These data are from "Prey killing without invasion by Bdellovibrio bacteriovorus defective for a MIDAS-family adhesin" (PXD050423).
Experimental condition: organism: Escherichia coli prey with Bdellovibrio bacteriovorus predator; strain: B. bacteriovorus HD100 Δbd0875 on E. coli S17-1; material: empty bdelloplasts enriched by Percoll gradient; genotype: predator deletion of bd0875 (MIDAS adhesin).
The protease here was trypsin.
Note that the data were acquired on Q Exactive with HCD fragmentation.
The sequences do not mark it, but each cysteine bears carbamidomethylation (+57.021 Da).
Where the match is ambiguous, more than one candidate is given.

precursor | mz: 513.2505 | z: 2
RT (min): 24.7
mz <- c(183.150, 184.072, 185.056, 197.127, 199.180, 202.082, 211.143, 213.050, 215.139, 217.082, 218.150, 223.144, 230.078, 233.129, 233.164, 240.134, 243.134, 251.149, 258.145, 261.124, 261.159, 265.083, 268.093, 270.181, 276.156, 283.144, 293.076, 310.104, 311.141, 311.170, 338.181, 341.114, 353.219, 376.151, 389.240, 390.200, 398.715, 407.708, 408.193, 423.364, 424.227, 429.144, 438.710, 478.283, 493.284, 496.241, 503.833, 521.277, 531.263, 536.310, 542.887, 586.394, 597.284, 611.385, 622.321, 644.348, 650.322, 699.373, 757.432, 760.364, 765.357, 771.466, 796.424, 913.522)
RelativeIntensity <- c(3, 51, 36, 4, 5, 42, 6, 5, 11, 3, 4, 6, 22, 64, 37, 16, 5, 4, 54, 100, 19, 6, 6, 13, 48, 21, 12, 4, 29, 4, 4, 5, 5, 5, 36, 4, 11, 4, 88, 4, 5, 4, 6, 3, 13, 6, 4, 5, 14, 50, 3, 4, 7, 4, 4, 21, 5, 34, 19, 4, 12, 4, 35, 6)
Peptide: NDPYFIEK (99%)
Mods: none | Monoisotopic mass: 1024.4866 Da | Precursor mass error: -0.1 ppm | Intensity explained: 42% | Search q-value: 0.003 | Neutral mass: 1024.486 Da | Order taken from the database: N1-D2, E7-K8
Peak annotations: [(202.082, "a(2)"), (213.050, "b(2)-NH3"), (230.078, "b(2)"), (258.145, "y(2)-H2O"), (276.156, "y(2)"), (310.104, "b(3)-NH3"), (376.151, "int. DPY"), (389.240, "y(3)"), (390.200, "y(6)-NH3^2+"), (398.715, "y(6)^2+"), (408.193, "int. PYF"), (424.227, "int. YFI"), (521.277, "int. PYFI"), (536.310, "y(4)"), (650.322, "int. PYFIE"), (699.373, "y(5)"), (796.424, "y(6)")]